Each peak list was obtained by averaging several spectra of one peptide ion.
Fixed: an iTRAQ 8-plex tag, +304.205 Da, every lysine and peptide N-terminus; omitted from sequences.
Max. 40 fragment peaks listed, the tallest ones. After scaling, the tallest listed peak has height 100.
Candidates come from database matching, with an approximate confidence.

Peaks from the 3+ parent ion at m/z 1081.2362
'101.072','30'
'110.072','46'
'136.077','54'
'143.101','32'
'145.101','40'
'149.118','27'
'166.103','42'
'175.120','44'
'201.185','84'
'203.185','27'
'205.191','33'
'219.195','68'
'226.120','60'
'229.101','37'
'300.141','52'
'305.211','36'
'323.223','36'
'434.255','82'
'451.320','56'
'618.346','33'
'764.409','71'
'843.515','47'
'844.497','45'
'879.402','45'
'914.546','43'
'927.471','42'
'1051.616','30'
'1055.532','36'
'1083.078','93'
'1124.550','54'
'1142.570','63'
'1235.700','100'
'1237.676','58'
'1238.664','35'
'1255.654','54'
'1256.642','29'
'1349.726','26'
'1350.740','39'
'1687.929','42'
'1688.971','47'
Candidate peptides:
- ETTQYQSIPMAPQLNPSHAGGVITLQR (0.99)
Modifications: only the fixed ones | Chemical formula: C134[13C]7H229N40[15N]O44S | Intensity explained: 67% | Bonds covered: 13 of 26 | Organism: Escherichia coli | Residues the ladder does not order: T2-Q4, P9-A11, P12-L14, P16-S17, G20-Q26
Fragment assignments: 101.072 immonium Q, 110.072 immonium H, 136.077 immonium Y, 175.120 y1+, 226.120 internal-PQ, 229.101 internal-PM, 300.141 internal-PMA, 305.211 cleaved tag, 434.255 b1+, 618.346 y12++, 764.409 b4+, 843.515 y8+, 844.497 y16++, 914.546 y9+, 927.471 b5+, 1051.616 y10+, 1055.532 b6+, 1124.550 b7-H2O+, 1142.570 b7+, 1235.700 y12+, 1237.676 b8-H2O+, 1238.664 b8-NH3+, 1255.654 b8+, 1256.642 b8+ isotope, 1349.726 y13+, 1350.740 y13+ isotope, 1687.929 y16+

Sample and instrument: Origin (species): Escherichia coli. Note that fragmentation was by HCD.